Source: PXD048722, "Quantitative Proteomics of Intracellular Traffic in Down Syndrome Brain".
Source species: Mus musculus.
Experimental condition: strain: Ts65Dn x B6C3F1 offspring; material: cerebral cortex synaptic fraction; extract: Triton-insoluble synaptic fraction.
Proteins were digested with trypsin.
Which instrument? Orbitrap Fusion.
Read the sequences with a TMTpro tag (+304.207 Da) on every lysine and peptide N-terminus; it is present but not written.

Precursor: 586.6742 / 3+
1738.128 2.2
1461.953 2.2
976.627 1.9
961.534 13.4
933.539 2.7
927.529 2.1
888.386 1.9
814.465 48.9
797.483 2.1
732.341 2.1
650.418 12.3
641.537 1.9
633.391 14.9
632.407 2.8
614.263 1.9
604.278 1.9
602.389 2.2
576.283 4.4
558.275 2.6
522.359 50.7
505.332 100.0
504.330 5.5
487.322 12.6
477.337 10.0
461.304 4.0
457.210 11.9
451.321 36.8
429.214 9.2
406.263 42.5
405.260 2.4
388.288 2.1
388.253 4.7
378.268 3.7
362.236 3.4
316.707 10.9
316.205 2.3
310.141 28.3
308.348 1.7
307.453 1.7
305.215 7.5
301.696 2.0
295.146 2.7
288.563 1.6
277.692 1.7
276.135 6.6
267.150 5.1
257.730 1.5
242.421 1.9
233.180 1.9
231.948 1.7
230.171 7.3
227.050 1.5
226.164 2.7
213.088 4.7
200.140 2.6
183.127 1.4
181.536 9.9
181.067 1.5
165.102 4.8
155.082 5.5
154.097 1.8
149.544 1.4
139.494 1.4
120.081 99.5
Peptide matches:
1. TVPPDFFQAK - confident, 99%
Elemental formula: C71[13C]14H130N14[15N]4O21
Monoisotopic mass: 1757.0009 Da
Protein: Metabotropic glutamate receptor 2 (Grm2, Q14BI2)
Position in protein: 184-193
Protein's organism: Mus musculus
Assignments: {"120.081": "imm. F", "213.088": "int(PD)", "226.164": "y1++", "267.150": "int(FF-CO)", "276.135": "int(FQ)", "295.146": "int(FF)", "305.215": "cleaved tag", "310.141": "int(PPD)", "378.268": "a1+", "406.263": "b1+", "451.321": "y1+", "457.210": "int(PPDF)", "477.337": "a2+", "487.322": "b2-H2O+", "505.332": "b2+", "522.359": "y2+", "602.389": "b3+", "604.278": "int(PPDFF)", "632.407": "y3-H2O+", "633.391": "y3-NH3+", "650.418": "y3+", "732.341": "int(PPDFFQ)", "797.483": "y4+", "814.465": "b5+", "927.529": "y5-NH3+", "933.539": "a6+", "961.534": "b6+"}